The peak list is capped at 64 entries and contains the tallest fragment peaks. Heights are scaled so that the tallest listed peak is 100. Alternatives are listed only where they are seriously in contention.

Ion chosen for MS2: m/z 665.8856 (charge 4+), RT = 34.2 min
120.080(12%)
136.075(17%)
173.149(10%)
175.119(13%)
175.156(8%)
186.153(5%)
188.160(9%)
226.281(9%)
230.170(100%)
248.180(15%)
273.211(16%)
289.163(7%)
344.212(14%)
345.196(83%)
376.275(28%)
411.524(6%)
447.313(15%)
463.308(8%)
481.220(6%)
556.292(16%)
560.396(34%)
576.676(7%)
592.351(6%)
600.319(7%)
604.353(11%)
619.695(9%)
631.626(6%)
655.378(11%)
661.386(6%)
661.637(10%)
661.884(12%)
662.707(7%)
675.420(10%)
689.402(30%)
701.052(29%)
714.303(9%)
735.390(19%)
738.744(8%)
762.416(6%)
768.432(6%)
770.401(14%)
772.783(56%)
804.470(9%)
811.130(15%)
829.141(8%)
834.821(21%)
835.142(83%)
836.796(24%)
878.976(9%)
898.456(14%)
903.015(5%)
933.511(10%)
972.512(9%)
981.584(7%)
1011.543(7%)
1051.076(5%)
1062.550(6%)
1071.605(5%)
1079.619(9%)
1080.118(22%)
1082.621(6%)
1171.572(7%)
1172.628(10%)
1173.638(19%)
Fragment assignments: 230.170 tag ion, 345.196 b1+, 376.275 y1+, 447.313 y2+, 560.396 y3+, 576.676 b10+++, 600.319 b4+, 619.695 b11+++, 661.386 precursor-H2O++++, 661.637 precursor-NH3++++, 661.884 precursor-NH3++++ isotope, 662.707 b12+++, 675.420 y4+, 701.052 b13+++, 738.744 b14+++, 762.416 b15+++, 772.783 y15+++, 804.470 y5+, 933.511 y6+, 981.584 y11++, 1051.076 b13++, 1062.550 y7+
Interpretation: [+229.1629]-DPGTVANK[+229.1629]K[+229.1629]EEEDLAK[+229.1629]
Reliability: 0.99
Modifications: a TMT 6/10/11-plex tag on the N-terminus, a TMT 6/10/11-plex tag on K8, a TMT 6/10/11-plex tag on K9 and a TMT 6/10/11-plex tag on K16 | Precursor error: -2.7 ppm | Share of listed intensity explained: 46% | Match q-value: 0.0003 | Protein match: Signal transducing adapter molecule 1 (STAM, Q92783) | Position in protein: 163-178 | Species: Homo sapiens | Precursor neutral mass: 2659.513 Da | Order not fixed by the main ion series: P2-T4, A6-K9

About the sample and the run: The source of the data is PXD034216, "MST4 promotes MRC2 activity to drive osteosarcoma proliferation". This one is from Homo sapiens. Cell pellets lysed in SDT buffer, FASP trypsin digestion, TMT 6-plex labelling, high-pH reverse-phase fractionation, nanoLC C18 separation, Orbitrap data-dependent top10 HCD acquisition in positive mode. Sample details: strain: SaOS-2; material: osteosarcoma cells; tmt mix: MST4 overexpression and empty vector control, three replicates each. Digestion enzyme: trypsin. Spectra from Orbitrap Fusion, fragmentation method HCD.